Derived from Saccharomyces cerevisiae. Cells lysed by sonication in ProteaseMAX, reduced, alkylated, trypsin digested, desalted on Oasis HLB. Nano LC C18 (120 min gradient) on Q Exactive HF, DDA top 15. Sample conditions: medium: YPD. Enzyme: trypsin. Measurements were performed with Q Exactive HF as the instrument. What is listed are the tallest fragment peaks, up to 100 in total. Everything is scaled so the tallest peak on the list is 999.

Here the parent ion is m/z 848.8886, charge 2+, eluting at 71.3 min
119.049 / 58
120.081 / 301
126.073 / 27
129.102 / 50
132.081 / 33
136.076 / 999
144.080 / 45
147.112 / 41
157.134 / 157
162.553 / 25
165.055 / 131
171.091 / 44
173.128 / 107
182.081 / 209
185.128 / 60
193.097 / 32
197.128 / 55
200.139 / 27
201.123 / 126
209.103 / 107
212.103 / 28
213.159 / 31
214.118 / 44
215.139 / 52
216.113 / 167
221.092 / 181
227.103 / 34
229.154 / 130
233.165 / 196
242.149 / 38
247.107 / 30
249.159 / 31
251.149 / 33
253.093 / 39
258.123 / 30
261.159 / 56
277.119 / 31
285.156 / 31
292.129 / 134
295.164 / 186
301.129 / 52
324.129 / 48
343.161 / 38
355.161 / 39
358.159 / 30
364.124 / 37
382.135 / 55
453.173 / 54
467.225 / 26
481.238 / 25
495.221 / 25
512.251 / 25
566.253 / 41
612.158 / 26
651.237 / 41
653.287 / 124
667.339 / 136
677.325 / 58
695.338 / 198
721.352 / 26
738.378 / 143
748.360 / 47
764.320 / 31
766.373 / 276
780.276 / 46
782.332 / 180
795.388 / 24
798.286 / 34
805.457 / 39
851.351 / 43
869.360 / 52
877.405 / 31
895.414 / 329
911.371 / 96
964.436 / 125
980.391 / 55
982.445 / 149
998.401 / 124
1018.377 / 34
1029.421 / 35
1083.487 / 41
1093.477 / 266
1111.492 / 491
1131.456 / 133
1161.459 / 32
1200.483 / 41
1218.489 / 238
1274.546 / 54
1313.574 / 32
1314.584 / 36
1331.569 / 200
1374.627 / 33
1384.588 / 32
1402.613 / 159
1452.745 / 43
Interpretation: ISLEDHAESEYGAIY
ID confidence: almost certain
Modified residues: none | Calculated mass: 1695.7628 Da | Bond coverage: 10 of 14 | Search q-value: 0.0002 | Protein match: V-type proton ATPase catalytic subunit A (VMA1, P17255) | Protein positions: 15-29 | Protein's organism: Saccharomyces cerevisiae | Cleavage: one end was not made by the enzyme
Annotated peaks: imm Y 136.08; b10 1111.49; b8 895.41; b7 766.37; b10-H2O 1093.48; y1 182.08; b12 1331.57; b6 695.34; y2 295.16; int(YG) 221.09; b13 1402.61; int(AI-CO) 157.13; b9 982.45; a7 738.38; a6 667.34; int(YGA) 292.13; b2 201.12; b9-H2O 964.44; a2 173.13; int(HA) 209.10; int(AI) 185.13; b6-H2O 677.33; int(EDH) 382.14; b11 1274.55; int(EDHA) 453.17; int(DHA) 324.13; b7-H2O 748.36; a10 1083.49; int(DH) 253.09; int(GAI) 242.15; int(EDH-H2O) 364.12; b12-H2O iso1 1314.58; b12-H2O 1313.57; b13-H2O 1384.59; int(YG-CO) 193.10; b8-H2O 877.41; int(LED) 358.16; int(LEDH) 495.22